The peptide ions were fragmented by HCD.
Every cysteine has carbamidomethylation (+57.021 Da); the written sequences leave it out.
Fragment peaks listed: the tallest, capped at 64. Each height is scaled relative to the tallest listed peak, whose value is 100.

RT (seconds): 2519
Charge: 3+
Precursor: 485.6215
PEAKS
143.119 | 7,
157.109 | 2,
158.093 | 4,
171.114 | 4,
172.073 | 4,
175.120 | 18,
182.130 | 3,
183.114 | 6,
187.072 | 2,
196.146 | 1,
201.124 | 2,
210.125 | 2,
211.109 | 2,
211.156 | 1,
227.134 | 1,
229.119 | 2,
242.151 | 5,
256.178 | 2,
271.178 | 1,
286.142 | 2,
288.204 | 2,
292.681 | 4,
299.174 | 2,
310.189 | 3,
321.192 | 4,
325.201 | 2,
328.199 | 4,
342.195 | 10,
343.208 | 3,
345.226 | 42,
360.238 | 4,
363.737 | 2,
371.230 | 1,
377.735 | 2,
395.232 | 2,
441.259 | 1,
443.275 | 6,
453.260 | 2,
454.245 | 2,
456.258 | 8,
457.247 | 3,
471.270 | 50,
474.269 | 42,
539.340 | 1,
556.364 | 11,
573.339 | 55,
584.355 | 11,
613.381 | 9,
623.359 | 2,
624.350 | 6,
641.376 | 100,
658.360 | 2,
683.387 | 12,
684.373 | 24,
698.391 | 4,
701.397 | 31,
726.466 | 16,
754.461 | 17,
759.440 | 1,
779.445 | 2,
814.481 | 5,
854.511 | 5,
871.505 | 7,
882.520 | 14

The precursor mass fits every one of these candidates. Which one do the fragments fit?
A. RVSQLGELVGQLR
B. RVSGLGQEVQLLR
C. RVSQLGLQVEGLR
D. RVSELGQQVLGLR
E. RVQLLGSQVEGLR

C

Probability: 99%
Peak assignments: 143.119 internal LG-CO; 157.109 y1-H2O; 158.093 y1-NH3; 171.114 internal LG; 175.120 y1; 187.072 internal EG; 201.124 internal VE-CO; 211.109 internal VE-H2O; 227.134 b4-H2O²⁺; 229.119 internal VE; 242.151 internal QL; 256.178 b2; 271.178 y2-NH3; 286.142 internal VEG; 288.204 y2; 292.681 b5²⁺; 299.174 internal QLG; 321.192 b6²⁺; 325.201 b3-H2O; 328.199 y3-NH3; 342.195 y6-H2O²⁺; 343.208 b3; 345.226 y3; 377.735 b7²⁺; 443.275 a4; 453.260 b4-H2O; 454.245 b4-NH3; 456.258 y4-H2O; 457.247 y4-NH3; 471.270 b4; 474.269 y4; 573.339 y5; 584.355 b5; 613.381 a6; 623.359 b6-H2O; 624.350 b6-NH3; 641.376 b6; 683.387 y6-H2O; 684.373 y6-NH3; 701.397 y6; 726.466 a7; 754.461 b7; 814.481 y7; 871.505 y8; 882.520 b8